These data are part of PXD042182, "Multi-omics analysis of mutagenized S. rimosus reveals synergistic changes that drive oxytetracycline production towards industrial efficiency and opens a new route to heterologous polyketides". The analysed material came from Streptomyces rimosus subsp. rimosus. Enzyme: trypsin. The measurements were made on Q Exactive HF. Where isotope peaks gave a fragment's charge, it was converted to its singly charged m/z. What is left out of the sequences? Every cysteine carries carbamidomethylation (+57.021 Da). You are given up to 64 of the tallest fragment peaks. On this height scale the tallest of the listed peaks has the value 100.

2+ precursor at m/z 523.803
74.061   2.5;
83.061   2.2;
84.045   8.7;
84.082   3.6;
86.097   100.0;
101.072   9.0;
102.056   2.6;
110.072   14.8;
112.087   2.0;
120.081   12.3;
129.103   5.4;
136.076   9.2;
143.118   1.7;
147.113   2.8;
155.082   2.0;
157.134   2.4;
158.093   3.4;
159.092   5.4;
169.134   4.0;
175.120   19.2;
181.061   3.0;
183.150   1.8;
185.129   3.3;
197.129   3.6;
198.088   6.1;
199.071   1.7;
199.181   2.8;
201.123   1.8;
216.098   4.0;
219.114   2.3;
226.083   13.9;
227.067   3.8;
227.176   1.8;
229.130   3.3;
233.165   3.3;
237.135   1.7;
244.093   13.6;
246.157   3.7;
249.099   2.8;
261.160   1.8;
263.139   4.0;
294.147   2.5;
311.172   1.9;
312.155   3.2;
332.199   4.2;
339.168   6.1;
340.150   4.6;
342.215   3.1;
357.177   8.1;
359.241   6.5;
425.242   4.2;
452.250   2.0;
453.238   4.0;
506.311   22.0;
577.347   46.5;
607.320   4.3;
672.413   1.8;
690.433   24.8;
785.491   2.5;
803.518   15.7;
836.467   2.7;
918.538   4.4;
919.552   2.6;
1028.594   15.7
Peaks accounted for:
| m/z | ion |
|---|---|
| 175.12 | y1 +R |
| 246.16 | y2 +A |
| 359.24 | y3 +L |
| 506.31 | y4 +F |
| 577.35 | y5 +A |
| 690.43 | y6 +L |
| 803.52 | y7 +L |
| 918.54 | y8 +D |
| 244.09 | b2 +QD |
| 357.18 | b3 +L |
| 158.09 | y1-NH3 |
| 229.13 | y2-NH3 |
| 342.22 | y3-NH3 |
| 226.08 | b2-H2O |
| 227.07 | b2-NH3 |
| 339.17 | b3-H2O |
| 340.15 | b3-NH3 |
| 452.25 | b4-H2O |
| 453.24 | b4-NH3 |
| 101.07 | a1 |
| 216.10 | a2 |
| 157.13 | internal LA-CO |
| 185.13 | internal LA |
| 199.18 | internal LL-CO |
| 219.11 | internal AF |
| 227.18 | internal LL |
| 233.17 | internal FL-CO |
| 261.16 | internal FL |
| 332.20 | internal LAF |
| 84.05 | immonium Q-NH3 |
| 86.10 | immonium L/I |
| 112.09 | immonium R-NH3 |
| 120.08 | immonium F |
Ranking:
1) QDLLAFLAR, 0.99
Mods: none
Formula: C48H79N13O13
Monoisotopic mass: 1045.5920 Da
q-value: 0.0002
Protein: Cystathionine beta-synthase (cbs, A0ABY3Z5W8)
Location: 513-521
Species: Streptomyces rimosus